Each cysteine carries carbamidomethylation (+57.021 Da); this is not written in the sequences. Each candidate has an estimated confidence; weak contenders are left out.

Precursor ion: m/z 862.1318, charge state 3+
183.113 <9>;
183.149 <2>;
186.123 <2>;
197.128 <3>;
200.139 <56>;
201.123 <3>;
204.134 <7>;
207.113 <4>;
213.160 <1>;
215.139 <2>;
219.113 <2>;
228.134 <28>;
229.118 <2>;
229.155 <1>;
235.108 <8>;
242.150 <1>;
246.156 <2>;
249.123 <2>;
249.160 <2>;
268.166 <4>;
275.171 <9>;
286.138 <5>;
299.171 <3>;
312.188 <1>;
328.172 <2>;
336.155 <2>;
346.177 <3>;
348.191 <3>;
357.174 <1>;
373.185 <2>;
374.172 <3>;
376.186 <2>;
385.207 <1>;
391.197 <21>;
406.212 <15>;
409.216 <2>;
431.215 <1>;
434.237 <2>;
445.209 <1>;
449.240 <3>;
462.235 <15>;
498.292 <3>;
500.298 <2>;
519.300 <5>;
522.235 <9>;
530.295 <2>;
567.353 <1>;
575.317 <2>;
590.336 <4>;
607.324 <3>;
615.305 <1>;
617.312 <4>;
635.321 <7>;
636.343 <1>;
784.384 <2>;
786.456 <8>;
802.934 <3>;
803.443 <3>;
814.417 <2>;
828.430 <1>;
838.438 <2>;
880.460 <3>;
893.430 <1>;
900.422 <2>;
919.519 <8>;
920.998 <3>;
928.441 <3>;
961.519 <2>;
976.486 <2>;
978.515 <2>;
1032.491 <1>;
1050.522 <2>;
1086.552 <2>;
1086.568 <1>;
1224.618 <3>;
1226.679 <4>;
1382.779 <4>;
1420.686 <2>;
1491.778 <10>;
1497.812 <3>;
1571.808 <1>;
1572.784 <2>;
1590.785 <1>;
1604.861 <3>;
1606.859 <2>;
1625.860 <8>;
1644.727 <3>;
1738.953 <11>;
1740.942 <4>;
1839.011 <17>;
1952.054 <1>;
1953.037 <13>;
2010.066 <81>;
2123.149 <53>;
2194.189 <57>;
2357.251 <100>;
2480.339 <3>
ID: NIYALGDVLQDRPELTPVAIMAGK, 99%
Modifications: none; Molecular formula: C115H190N30O35S; Theoretical neutral mass: 2583.3731 Da; Precursor mass error: +0.2 ppm; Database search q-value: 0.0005; Source protein: thioredoxin-disulfide reductase (NADPH) (NEMVEDRAFT_v1g88954, A7RPR5); Protein positions: 313-336; Protein's organism: Nematostella vectensis; Observed mass: 2583.374 Da; Stretches of unproven order: N1-I2, P13-T16, P17-V18, G23-K24
Peak annotations:
2357.251,y(22)
2010.066,y(19)
2194.189,y(21)
200.139,a(2)
2123.149,y(20)
228.134,b(2)
391.197,b(3)
406.212,y(4)
462.235,b(4)
1953.037,y(18)
1738.953,y(16)
275.171,y(3)
1625.860,y(15)
919.519,y(17)^2+
786.456,y(8)
235.108,int. YA
204.134,y(2)
286.138,int. LGD
519.300,y(5)
207.113,int. YA-28
268.166,int. PVA
590.336,y(6)
1226.679,y(12)
1382.779,y(13)
348.191,int. IYA
1497.812,y(14)
197.128,int. PV
374.172,b(3)-17
186.123,y(2)-18
575.317,b(5)
784.384,b(14)-17^2+
373.185,b(3)-18
215.139,int. LT
434.237,a(4)
385.207,int. LGDV
357.174,int. LQD
828.430,b(8)-18
242.150,int. LQ
213.160,int. VL
445.209,b(4)-17

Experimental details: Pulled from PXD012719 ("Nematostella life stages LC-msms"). Source organism: Nematostella vectensis. Proteolytic enzyme: trypsin. MS used: Q Exactive. Charge deconvolution was applied to those fragments whose charge was readable.